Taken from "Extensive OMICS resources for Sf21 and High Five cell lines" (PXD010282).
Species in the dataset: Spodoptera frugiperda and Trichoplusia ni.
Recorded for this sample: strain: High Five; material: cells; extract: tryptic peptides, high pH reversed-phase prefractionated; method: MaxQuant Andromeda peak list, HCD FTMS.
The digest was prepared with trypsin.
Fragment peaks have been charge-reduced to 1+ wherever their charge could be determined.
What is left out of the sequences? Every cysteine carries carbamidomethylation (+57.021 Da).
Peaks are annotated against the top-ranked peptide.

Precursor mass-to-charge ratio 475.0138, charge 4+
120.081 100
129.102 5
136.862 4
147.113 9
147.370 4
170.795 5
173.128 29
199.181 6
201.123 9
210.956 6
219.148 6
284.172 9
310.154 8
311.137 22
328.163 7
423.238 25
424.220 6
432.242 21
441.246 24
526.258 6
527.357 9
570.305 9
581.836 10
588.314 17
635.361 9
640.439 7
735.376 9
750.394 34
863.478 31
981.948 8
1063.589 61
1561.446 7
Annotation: 147.11 is y1, 284.17 is y2, 635.36 is y5, 750.39 is y6, 863.48 is y7, 432.24 is y7^2, 1063.59 is y9, 581.84 is y10^2, 328.16 is b3, 441.25 is b4, 588.31 is b5, 735.38 is b6, 129.10 is y1-18, 310.15 is b3-18, 311.14 is b3-17, 423.24 is b4-18, 424.22 is b4-17, 570.31 is b5-18, 173.13 is internal-SI-28, 201.12 is internal-SI, 120.08 is immonium F
Rank 1: QQALFFVSILDHTIHK
P(correct): 99%
PTMs: none; Precursor error: +0.2 ppm; Share of listed intensity explained: 87%; Protein match: Regucalcin (LOC113500261, A0A7E5W7X7); Protein positions: 46-61; Precursor neutral mass: 1896.026 Da; Order not fixed by the main ion series: Q1-A3, S8-I9, H12-I14